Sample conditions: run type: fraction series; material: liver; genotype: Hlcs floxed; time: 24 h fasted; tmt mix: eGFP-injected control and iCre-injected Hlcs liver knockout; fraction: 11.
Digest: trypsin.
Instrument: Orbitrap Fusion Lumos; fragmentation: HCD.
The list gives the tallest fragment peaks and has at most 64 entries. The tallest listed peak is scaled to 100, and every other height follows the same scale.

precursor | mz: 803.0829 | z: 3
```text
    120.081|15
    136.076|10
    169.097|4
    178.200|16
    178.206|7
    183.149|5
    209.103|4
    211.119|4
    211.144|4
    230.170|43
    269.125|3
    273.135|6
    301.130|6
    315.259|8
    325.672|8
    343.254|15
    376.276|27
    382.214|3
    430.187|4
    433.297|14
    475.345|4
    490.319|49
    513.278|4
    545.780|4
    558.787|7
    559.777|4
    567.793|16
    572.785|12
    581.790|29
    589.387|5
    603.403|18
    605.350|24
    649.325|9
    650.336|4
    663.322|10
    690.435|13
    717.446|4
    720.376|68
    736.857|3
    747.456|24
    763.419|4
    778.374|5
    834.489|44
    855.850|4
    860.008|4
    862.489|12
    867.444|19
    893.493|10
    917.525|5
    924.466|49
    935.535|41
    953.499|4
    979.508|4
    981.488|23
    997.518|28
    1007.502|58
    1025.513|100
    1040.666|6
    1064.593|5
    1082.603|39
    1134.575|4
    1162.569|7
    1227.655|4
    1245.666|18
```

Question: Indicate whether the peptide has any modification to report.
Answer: Yes, a TMT 6/10/11-plex tag on the N-terminus and a TMT 6/10/11-plex tag on K18.

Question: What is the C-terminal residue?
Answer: K, lysine.

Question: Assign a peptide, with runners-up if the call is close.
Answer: [TMT6plex]-IFDDFGTHYFTSGSLGGK[TMT6plex] 99%

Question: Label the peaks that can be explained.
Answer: Imm-F at 120.08, Imm-Y at 136.08, whole tag at 230.17, int. HY-CO at 273.14, int. HY at 301.13, a1 at 315.26, b1 at 343.25, y1 at 376.28, y2 at 433.30, b2 at 490.32, b8-H2O++ at 572.79, b8++ at 581.79, y4 at 603.40, b3 at 605.35, b9++ at 663.32, y5 at 690.44, b4 at 720.38, b10++ at 736.86, y6 at 747.46, b11-H2O++ at 778.37, y7 at 834.49, b5 at 867.44, y8-H2O at 917.53, b6 at 924.47, y8 at 935.54, a7 at 997.52, b7-H2O at 1007.50, b7 at 1025.51, y9-H2O at 1064.59, y9 at 1082.60, a8 at 1134.58, b8 at 1162.57, y10-H2O at 1227.66, y10 at 1245.67

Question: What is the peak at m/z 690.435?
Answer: The peak at m/z 690.435 belongs to y5, i.e. the last 5 residues (SLGGK), charge 1+.

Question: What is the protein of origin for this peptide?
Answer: Complement component C6 (C6, E9Q6D8), residues 357 to 374.

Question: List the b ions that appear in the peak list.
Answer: b1, b2, b3, b4, b5, b6, b7, b8, b9 and b10.

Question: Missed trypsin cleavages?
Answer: Missed sites: 0.